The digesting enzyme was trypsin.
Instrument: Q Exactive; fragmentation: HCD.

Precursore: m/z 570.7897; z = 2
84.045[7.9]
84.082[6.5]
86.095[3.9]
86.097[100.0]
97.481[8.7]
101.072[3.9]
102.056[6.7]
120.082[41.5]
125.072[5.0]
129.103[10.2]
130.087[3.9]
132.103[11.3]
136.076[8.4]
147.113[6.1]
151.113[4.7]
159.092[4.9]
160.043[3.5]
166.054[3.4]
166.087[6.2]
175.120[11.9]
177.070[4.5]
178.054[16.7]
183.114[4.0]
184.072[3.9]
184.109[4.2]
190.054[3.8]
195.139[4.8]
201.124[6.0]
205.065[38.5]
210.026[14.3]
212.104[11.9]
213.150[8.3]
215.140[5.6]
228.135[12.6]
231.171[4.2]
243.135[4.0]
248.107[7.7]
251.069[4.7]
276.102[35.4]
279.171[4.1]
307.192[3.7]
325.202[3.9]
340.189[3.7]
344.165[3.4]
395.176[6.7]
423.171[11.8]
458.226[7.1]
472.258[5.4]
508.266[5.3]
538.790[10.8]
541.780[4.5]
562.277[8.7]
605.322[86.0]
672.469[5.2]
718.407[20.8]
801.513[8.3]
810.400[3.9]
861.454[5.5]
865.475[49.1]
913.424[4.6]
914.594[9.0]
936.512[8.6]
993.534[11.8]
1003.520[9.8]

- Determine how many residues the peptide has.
  Length: 9 residues.

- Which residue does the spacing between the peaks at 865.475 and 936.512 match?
  The difference is 71.037, which corresponds to alanine (A), residue mass 71.037.

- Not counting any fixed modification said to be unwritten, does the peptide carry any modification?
  Yes, the peptide is modified: oxidation on M1.

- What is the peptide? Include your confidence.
  M[+15.9949]GAFLPWFR (confidence 0.99)

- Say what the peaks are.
  imm. L/I: 86.10
imm. F: 120.08
imm. W: 159.09
y1: 175.12
a2: 177.07
b2: 205.07
b3-CH4SO: 212.10
a3: 248.11
b3: 276.10
a4: 395.18
b4: 423.17
b5-CH4SO: 472.26
y3: 508.27
p-CH4SO 2+: 538.79
p-NH3 2+: 562.28
y4: 605.32
y5: 718.41
y6: 865.48
y7: 936.51
y8: 993.53

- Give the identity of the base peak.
  m/z: 86.097 | Ion: imm. L/I | Description: the immonium ion of leucine or isoleucine